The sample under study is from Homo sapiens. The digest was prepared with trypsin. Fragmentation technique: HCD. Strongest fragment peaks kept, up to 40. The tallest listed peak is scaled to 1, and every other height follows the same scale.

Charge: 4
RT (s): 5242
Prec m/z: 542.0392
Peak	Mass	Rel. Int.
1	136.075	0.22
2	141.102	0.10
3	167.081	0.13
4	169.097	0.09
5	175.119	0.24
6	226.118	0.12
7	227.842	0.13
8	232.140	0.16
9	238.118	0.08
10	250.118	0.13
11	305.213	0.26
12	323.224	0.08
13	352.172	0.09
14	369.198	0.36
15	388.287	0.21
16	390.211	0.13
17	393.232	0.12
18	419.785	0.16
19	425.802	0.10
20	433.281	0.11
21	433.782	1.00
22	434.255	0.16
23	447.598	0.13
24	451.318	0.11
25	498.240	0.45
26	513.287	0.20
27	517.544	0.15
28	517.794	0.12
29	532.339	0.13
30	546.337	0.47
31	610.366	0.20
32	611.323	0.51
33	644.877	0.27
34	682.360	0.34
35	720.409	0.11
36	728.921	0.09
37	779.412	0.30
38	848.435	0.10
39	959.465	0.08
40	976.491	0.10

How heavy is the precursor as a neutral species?
Taking the proton mass 1.00728 off the m/z and then multiplying by 4 gives 2164.128 Da.

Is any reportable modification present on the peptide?
Yes, list a TMTpro tag on the N-terminus, a TMTpro tag on K2 and phosphorylation on S6.

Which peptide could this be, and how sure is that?
(+304.21)-EK(+304.21)PQQS(+79.97)PAIEHGR (99%)

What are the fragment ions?
175.119: y1 +R, 232.140: y2 +G, 369.198: y3 +H, 498.240: y4 +E, 611.323: y5 +I, 682.360: y6 +A, 779.412: y7 +P, 390.211: y7 2+, 434.255: b1 +(+304.21)-E, 433.782: b2 2+ +K(+304.21), 546.337: b4 2+ +PQ, 610.366: b5 2+ +Q, 352.172: y3-NH3, 848.435: y8-H3PO4, 976.491: y9-H3PO4, 644.877: b6-H3PO4 2+, 728.921: b8-H3PO4 2+, 517.544: prec-H3PO4 4+, 141.102: PA-CO internal, 169.097: PA internal, 226.118: PQ internal, 305.213: tag ion, 517.794: prec-H3PO4 4+ M+1

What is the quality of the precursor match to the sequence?
Error in ppm: -0.5 (calculated m/z 542.0395).

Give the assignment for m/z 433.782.
The ion at m/z 433.782 is b2 2+, corresponding to the first 2 residues (EK), charge 2+.